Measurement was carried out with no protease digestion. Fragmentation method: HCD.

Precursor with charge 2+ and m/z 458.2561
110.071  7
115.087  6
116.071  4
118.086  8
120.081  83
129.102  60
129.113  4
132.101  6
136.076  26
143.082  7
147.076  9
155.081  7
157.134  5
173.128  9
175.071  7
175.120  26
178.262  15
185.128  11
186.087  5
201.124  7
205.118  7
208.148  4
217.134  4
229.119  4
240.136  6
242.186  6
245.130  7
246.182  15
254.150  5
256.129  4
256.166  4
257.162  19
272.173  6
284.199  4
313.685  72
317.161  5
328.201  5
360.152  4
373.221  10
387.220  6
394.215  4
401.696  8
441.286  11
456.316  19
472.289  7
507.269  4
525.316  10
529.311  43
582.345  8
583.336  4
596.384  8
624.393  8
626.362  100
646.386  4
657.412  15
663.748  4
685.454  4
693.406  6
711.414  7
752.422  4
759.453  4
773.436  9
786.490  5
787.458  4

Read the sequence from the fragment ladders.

Neutral mass 914.498 Da (precursor m/z 458.2561, 2+).

We read the y series from the C-terminus, starting from water plus a proton (19.018):
y1 175.120: +156.102 = R
y2 272.173: +97.053 = P
y3 373.221: +101.048 = T
y4 472.289: +99.068 = V
y5 529.311: +57.022 = G
y6 626.362: +97.051 = P
y7 773.436: +147.074 = F
Final y -> MH+: 142.07 = a gap consistent with A + A

These singly charged ions give only part of the sequence: [142.07 Da]FPGVTPR.

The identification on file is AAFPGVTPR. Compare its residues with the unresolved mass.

The gap of 142.07 is AA, calculated 142.074.
Total: 914.497 Da calculated, 914.498 Da from the precursor.

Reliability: 99%
Labelled peaks: 115.087 = a2, 120.081 = immonium F, 129.113 = immonium R, 143.082 = b2, 155.081 = int(PG), 173.128 = int(VT-CO), 175.120 = y1, 201.124 = int(VT), 217.134 = int(FP-CO), 245.130 = int(FP), 254.150 = int(PGV), 272.173 = y2, 313.685 = y6++, 373.221 = y3, 387.220 = y7++, 472.289 = y4, 529.311 = y5, 626.362 = y6, 773.436 = y7